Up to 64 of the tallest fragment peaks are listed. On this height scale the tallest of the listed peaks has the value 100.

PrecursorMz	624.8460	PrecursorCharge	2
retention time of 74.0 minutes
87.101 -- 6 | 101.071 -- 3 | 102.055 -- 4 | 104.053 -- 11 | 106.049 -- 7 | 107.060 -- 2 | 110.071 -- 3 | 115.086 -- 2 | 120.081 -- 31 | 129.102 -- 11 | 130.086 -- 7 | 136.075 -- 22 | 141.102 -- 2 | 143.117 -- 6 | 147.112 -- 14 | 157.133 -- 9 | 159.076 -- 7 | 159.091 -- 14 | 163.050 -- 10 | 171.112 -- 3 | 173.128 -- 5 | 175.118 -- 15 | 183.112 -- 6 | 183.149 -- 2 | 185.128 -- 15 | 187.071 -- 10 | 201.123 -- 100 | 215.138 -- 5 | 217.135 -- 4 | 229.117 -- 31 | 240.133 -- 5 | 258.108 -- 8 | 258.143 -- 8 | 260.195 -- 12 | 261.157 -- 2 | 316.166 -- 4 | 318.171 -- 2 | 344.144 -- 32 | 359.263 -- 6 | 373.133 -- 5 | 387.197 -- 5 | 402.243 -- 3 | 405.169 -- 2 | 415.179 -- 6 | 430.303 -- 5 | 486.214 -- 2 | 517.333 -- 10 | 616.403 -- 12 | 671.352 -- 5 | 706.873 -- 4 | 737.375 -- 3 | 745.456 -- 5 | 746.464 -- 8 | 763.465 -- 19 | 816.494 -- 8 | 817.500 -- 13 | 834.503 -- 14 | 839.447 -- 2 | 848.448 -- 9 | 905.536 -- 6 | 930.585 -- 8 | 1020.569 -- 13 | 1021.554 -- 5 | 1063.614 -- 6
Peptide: DLDAAFVSAVLK [99%]
Formula: C57H93N13O18; Monoisotopic mass: 1247.6762 Da; Intensity explained: 62%; Backbone bonds with an ion: 10 of 11; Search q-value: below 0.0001; Protein: Alanine--tRNA ligase (PHATRDRAFT_15186, B7G7J0); Position in protein: 787-798; Precursor neutral mass: 1247.677 Da; Order not fixed by the main ion series: D1-L2
Fragment annotation:
m/z 120.081: imm F
m/z 129.102: y1-H2O
m/z 130.086: y1-NH3
m/z 143.117: int AV-CO
m/z 147.112: y1
m/z 159.076: int SA
m/z 171.112: int AV
m/z 187.071: int DA
m/z 201.123: a2
m/z 229.117: b2
m/z 240.133: int VSA-H2O
m/z 258.108: int DAA
m/z 258.143: int VSA
m/z 260.195: y2
m/z 344.144: b3
m/z 359.263: y3
m/z 415.179: b4
m/z 430.303: y4
m/z 486.214: b5
m/z 517.333: y5
m/z 616.403: y6
m/z 745.456: y7-H2O
m/z 763.465: y7
m/z 816.494: y8-H2O
m/z 834.503: y8
m/z 905.536: y9
m/z 1020.569: y10

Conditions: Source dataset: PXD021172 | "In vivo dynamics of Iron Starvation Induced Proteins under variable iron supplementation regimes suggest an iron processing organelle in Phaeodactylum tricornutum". organism=Phaeodactylum tricornutum. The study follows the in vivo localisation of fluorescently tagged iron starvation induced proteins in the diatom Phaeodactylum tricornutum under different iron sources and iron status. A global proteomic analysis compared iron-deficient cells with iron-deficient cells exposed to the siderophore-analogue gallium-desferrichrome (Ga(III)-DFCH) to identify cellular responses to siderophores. Conditions of this sample: material: cells. Digestion protease: trypsin. Instrument for these spectra: Q Exactive Plus.